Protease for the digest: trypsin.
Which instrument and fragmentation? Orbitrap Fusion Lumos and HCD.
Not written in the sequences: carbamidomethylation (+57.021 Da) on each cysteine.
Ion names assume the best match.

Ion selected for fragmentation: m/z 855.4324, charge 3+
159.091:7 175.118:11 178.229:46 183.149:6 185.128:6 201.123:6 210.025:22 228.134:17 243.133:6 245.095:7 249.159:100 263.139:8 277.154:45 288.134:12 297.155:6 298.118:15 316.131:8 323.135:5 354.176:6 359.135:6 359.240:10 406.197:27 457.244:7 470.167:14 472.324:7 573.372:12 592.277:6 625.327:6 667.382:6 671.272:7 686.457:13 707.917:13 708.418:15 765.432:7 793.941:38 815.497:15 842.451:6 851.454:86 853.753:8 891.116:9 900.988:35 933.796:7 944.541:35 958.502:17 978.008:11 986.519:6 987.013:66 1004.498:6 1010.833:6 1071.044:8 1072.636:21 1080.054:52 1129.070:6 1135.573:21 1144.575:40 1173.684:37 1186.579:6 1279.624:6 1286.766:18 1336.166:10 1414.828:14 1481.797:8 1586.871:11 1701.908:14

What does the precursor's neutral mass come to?
M = (m/z − 1.00728) × 3 = 2563.275 Da.

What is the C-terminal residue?
Arginine, written R.

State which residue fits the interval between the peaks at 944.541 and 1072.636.
The residue matching the gap of 128.095 is lysine (K), residue mass 128.095.

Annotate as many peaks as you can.
ion	m/z
y1+ +R	175.12
y3+ +AI	359.24
y4+ +I	472.32
y5+ +T	573.37
y6+ +L	686.46
y7+ +E	815.50
y8+ +E	944.54
y9+ +K	1072.64
y10+ +T	1173.68
y11+ +L	1286.77
y13+ +GA	1414.83
y13++	707.92
y14++ +D	765.43
y15+ +G	1586.87
y15++	793.94
y16+ +N[Deamidated]	1701.91
y16++	851.45
y17++ +V	900.99
y18++ +D	958.50
y19++ +G	987.01
y20++ +W	1080.05
y21++ +E	1144.58
b2+ +YI	277.15
b3+ +E	406.20
b4+ +W	592.28
y16-H2O++	842.45
y19-H2O++	978.01
y20-H2O++	1071.04
y21-H2O++	1135.57
b22-H2O++	1186.58
a2+	249.16
AL internal	185.13
IE internal	243.13
EW-CO internal	288.13
EW-H2O internal	298.12
EW internal	316.13
WGD internal	359.14
imm W	159.09
y13++ iso1	708.42

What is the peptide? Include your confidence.
YIEWGDVN[Deamidated]GDGALTKEELTIAIR
Match confidence: firm, 99%

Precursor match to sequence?
The expected m/z is 855.4341, making the error -2.0 ppm.

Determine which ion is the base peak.
mz=249.159; ion=a2+; description=the first 2 residues (YI), charge 1+, minus CO

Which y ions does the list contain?
y1, y3, y4, y5, y6, y7, y8, y9, y10, y11, y13, y14, y15, y16, y17, y18, y19, y20 and y21.

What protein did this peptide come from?
EF-hand domain-containing protein (A0A8W8KTV6, Magallana gigas), residues 88 to 110 (not unique: other genes encoding it, 1).